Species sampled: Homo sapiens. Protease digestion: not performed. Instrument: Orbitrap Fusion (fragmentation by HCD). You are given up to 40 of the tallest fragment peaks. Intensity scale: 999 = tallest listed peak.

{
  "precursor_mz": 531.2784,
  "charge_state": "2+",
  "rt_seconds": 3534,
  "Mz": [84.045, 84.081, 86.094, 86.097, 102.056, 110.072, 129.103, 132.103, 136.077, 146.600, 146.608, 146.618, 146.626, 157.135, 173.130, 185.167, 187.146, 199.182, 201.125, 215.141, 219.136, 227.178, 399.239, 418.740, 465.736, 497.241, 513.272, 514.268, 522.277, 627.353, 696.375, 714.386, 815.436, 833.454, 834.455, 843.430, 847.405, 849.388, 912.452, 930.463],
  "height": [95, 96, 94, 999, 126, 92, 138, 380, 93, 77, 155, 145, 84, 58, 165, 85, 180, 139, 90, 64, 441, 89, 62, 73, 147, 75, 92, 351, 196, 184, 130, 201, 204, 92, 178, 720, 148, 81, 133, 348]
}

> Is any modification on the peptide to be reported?
No, none to report.

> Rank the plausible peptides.
RLEDLSESI
Probability correct: 0.99

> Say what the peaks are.
132.103 = y1 +I; 219.136 = y2 +S; 399.239 = b3 +RLE; 514.268 = b4 +D; 627.353 = b5 +L; 714.386 = b6 +S; 843.430 = b7 +E; 930.463 = b8 +S; 465.736 = b8²⁺; 201.125 = y2-H2O; 497.241 = b4-NH3; 696.375 = b6-H2O; 912.452 = b8-H2O; 815.436 = a7; 522.277 = precursor-H2O²⁺; 84.045 = imm. E-H2O; 86.097 = imm. L/I; 102.056 = imm. E

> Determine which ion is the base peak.
The peak at m/z 86.097 comes from imm. L/I, that is, the immonium ion of leucine or isoleucine.

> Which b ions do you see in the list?
b3, b4, b5, b6, b7 and b8.

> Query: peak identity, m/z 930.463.
Ion b8 is the peak at m/z 930.463: the first 8 residues (RLEDLSES), charge 1+.